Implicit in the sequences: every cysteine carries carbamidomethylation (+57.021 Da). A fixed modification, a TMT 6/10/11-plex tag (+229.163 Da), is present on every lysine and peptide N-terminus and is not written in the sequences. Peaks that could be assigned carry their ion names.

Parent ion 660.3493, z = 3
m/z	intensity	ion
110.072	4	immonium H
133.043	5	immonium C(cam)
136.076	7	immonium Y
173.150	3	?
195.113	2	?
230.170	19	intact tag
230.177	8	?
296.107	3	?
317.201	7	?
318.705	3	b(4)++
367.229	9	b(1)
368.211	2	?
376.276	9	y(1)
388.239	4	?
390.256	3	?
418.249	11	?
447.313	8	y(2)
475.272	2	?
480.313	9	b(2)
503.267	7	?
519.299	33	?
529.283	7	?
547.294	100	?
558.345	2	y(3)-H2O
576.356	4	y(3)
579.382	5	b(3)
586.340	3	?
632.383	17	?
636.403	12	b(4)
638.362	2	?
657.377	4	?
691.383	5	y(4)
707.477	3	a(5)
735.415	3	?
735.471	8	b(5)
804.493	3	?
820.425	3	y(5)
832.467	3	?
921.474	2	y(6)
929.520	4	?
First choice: HLVGVCYTEDEAK
Assignment confidence: 99%
Mass error: +1.3 ppm; Intensity explained: 34%; Backbone bonds with an ion: 11 of 12; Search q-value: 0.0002; Observed mass: 1978.026 Da

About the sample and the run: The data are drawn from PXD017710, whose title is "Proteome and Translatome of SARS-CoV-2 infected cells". This sample is of Homo sapiens origin. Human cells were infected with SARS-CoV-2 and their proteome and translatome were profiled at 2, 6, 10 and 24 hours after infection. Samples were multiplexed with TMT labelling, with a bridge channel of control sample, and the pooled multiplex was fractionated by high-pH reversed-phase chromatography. Conditions of this sample: run type: fraction series; material: cells; fraction: 4. Cleavage enzyme: trypsin. Instrument: Q Exactive HF (fragmentation by HCD).